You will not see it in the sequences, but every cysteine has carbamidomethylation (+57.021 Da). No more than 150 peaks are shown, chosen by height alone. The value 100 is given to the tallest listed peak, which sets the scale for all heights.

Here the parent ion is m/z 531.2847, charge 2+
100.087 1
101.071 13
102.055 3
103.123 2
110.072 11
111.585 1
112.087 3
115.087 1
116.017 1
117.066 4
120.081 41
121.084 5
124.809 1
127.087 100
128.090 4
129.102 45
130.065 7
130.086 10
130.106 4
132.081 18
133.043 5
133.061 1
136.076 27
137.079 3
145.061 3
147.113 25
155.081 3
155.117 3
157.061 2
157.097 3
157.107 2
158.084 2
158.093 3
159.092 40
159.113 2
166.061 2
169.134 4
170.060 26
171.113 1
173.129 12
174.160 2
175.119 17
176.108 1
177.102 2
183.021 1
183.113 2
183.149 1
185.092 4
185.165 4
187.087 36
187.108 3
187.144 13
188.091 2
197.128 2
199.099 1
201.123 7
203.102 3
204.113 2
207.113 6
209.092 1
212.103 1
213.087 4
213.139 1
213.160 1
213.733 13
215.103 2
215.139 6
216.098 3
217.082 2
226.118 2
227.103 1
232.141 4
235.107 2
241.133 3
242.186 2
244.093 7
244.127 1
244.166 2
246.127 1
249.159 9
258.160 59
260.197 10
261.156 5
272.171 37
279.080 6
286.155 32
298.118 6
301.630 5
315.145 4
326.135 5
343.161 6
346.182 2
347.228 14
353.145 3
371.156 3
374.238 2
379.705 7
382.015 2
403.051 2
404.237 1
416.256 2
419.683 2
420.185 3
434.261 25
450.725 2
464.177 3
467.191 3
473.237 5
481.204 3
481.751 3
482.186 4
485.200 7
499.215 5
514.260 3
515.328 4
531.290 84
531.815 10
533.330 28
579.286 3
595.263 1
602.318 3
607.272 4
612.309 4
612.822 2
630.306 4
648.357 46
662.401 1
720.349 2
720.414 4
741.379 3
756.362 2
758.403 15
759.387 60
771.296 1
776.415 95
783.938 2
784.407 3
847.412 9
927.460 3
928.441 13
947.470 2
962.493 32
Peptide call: VWQDVSSLK [near certain]
Modified residues: none; Explained intensity: 46%; Neutral mass: 1060.555 Da
Marked peaks: Imm-Q at 101.07 | y1-H2O at 129.10 | y1-NH3 at 130.09 | y1-H2O iso1 at 130.11 | y1 at 147.11 | Imm-W at 159.09 | internal VS-CO at 159.11 | internal SL-CO at 173.13 | internal SL-H2O at 183.11 | internal VS at 187.11 | internal SL at 201.12 | internal DV at 215.10 | internal QD-CO at 216.10 | y2-H2O at 242.19 | internal QD at 244.09 | a2 at 258.16 | y2 at 260.20 | b2 at 286.16 | internal WQ at 315.15 | internal QDV at 343.16 | y3 at 347.23 | y7-H2O++ at 379.71 | y4 at 434.26 | y8-NH3++ at 473.24 | y8++ at 481.75 | y5 at 533.33 | y6 at 648.36 | y7-H2O at 758.40 | y7-NH3 at 759.39 | y7 at 776.42 | y8 at 962.49

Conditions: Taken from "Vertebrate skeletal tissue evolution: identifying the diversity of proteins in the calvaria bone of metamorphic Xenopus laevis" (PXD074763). Taxonomy: Xenopus laevis. Recorded for this sample: material: calvaria bone (frontoparietal); time: stage NF60 (metamorphic tadpole). Proteins were digested with trypsin. The instrument was Q Exactive HF-X. The software merged each recognised isotope cluster into one peak at charge 1.